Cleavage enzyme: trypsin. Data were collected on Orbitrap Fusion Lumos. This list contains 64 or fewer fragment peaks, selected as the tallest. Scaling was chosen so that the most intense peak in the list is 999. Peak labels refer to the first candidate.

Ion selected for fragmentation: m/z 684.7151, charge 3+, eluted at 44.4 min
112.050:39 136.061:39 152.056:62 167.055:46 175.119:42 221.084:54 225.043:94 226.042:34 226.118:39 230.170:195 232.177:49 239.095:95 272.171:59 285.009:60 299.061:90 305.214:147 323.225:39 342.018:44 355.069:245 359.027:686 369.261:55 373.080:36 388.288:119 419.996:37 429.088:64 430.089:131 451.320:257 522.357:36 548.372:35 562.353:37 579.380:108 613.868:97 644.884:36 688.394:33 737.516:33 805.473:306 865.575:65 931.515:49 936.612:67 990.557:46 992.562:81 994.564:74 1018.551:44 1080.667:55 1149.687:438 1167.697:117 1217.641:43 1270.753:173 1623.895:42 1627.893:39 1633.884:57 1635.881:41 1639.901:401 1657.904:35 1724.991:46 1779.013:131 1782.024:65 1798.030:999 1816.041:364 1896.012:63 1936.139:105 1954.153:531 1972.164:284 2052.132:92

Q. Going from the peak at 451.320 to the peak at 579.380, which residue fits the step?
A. For a gap of 128.060, the match is glutamine (Q), with residue mass 128.059.

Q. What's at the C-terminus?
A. It is lysine (K).

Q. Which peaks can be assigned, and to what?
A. 451.320 y1 +K[TMTpro]; 579.380 y2 +Q; 805.473 y4 +PE; 737.516 b1 +[TMTpro]-K[TMTpro]; 369.261 b1 2+; 865.575 b2 +Q; 936.612 b3 +A; 1080.667 b5 +SG; 562.353 y2-NH3; 931.515 y6-H3PO4; 1018.551 y7-H3PO4; 1217.641 y9-H3PO4; 1149.687 b6-H3PO4; 688.394 b8-H3PO4 2+; 2052.132 parent; 305.214 tag ion

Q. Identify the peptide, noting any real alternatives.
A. [TMTpro]-K[TMTpro]QASGS[Phospho]PEQK[TMTpro]
Confidence: high

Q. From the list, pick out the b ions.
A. b1, b2, b3 and b5.

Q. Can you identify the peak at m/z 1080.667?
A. m/z 1080.667 represents b5, namely the first 5 residues (KQASG), charge 1+.

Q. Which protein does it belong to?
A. Leucine-rich repeat flightless-interacting protein 1 (Lrrfip1, Q3UZ39), residues 600 to 609.